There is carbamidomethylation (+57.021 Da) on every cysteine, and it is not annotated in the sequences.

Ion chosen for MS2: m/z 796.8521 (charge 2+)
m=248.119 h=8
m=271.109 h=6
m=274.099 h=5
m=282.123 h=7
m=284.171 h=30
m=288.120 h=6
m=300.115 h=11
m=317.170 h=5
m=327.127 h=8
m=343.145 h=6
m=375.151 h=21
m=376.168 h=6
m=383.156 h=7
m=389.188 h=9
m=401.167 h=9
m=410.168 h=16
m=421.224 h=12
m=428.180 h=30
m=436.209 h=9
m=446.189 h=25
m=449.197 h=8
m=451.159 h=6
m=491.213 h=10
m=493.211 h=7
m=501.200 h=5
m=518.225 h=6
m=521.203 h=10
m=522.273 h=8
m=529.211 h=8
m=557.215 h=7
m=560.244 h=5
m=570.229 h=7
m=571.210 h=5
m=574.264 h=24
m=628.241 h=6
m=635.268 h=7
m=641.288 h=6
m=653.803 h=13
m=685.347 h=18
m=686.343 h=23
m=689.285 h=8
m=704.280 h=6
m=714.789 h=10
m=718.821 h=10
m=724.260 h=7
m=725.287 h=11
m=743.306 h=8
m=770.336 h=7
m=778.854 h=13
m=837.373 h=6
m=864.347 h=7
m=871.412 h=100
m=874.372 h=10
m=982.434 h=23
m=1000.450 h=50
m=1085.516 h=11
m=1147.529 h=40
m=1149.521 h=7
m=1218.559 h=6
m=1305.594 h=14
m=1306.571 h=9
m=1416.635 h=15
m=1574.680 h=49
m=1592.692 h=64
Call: GTESAFEGEYTHHK [secure, 99%]
Mods: none
Precursor mass error: -0.4 ppm
Intensity explained: 49%
Cleavages seen: 9 of 13
Protein: Methionine-R-sulfoxide reductase B3 (MSRB3, Q8IXL7)
Neutral mass: 1591.690 Da
Peak assignments: 871.412: y7 | 1000.450: y8 | 1147.529: y9 | 428.180: b5-H2O | 284.171: y2 | 446.189: b5 | 574.264: y9++ | 982.434: y8-H2O | 375.151: b4 | 685.347: y5 | 1416.635: y12-H2O | 1305.594: y11 | 421.224: y3 | 714.789: b13-H2O++ | 436.209: y7++ | 522.273: y4 | 704.280: b7-H2O | 288.120: b3 | 1218.559: y10

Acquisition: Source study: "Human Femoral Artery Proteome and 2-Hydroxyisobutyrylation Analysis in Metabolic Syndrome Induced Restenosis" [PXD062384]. The material is from Homo sapiens. Digestion: trypsin. Acquired on timsTOF Pro. Fragments with a clear isotope pattern were recalculated as singly charged ions.